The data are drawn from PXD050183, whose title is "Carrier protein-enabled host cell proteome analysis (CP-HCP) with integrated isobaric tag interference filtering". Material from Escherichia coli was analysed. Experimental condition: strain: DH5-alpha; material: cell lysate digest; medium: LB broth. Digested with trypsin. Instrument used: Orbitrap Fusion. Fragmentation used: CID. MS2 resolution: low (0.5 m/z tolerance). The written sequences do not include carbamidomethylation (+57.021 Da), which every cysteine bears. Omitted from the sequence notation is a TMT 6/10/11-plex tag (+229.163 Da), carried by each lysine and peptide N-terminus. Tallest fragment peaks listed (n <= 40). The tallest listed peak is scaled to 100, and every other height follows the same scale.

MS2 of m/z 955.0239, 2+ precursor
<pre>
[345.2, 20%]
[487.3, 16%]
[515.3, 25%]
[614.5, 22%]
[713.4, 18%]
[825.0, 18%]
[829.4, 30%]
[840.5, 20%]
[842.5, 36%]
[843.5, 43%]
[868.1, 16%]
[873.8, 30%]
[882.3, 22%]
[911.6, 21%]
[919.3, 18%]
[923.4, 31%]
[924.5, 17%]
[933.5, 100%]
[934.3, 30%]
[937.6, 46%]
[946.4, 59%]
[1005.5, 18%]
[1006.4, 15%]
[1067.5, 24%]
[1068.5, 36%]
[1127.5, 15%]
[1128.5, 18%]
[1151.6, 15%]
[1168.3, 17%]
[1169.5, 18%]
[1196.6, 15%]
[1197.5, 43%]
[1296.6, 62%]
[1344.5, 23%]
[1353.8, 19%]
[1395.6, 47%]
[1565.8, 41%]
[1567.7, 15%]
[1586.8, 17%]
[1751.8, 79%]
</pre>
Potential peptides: {"DGIVVEYYGTPTPLR": "firm"}
Formula: C85[13C]4H138N19[15N]O26 | Calculated monoisotopic mass: 1908.0196 Da | Precursor error: +7.2 ppm | Backbone bonds with an ion: 6 of 14 | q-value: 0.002
Identified fragments:
b1	345.2
a3	487.3
b3	515.3
b4	614.5
b5	713.4
b6	842.5
p-H2O++	946.4
b7	1005.5
b7 iso1	1006.4
y9	1067.5
y10	1196.6